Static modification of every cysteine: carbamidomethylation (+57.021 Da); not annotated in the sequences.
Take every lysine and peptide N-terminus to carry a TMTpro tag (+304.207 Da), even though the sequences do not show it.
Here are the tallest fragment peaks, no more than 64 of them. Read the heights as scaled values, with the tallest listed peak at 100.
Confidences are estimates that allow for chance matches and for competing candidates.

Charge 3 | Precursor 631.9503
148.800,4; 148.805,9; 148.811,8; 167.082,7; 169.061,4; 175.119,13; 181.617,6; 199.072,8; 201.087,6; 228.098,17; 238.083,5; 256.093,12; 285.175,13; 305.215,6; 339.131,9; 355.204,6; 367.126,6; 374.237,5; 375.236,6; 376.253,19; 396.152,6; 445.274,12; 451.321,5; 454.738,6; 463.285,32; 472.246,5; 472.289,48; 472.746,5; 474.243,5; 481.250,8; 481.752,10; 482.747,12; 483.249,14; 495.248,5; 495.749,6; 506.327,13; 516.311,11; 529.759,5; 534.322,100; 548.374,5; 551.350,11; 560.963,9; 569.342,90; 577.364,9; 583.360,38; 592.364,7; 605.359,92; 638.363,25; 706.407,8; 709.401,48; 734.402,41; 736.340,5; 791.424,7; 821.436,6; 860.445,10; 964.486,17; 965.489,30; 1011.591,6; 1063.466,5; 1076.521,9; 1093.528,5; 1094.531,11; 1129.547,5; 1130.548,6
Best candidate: ASAAEGS[Phospho]EAS[Phospho]PPSLR - 99%
PTMs: phosphorylation on S7 and phosphorylation on S10 | Chemical formula: C66[13C]7H123N19[15N]2O33P2 | Monoisotopic mass: 1892.8243 Da | Matched intensity: 63% | Protein match: Kelch repeat and BTB domain-containing protein 11 (Kbtbd11, Q8BNW9)
Peaks accounted for: 175.119 is y1, 375.236 is y3, 472.289 is y4, 569.342 is y5, 285.175 is y5^2+, 736.340 is y6, 376.253 is b1, 463.285 is b2, 534.322 is b3, 605.359 is b4, 734.402 is b5, 791.424 is b6, 638.363 is y6-H3PO4, 709.401 is y7-H3PO4, 355.204 is y7-H3PO4^2+, 445.274 is b2-H2O, 516.311 is b3-H2O, 860.445 is b7-H3PO4, 506.327 is a3, 577.364 is a4, 706.407 is a5, 201.087 is int AE, 305.215 is intact tag

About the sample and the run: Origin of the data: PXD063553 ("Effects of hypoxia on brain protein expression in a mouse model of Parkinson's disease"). Sample: Mus musculus. Sample conditions: strain: C57BL/6J; material: substantia nigra; extract: phosphopeptide enrichment (Fe-NTA); method: TMTpro multiplex, Orbitrap LC-MS/MS; mixed conditions: alpha-synuclein monomer or preformed fibril injection, normoxia (21% oxygen) or hypoxia (11% oxygen). Proteolysis was carried out with trypsin. Note that fragmentation was by HCD.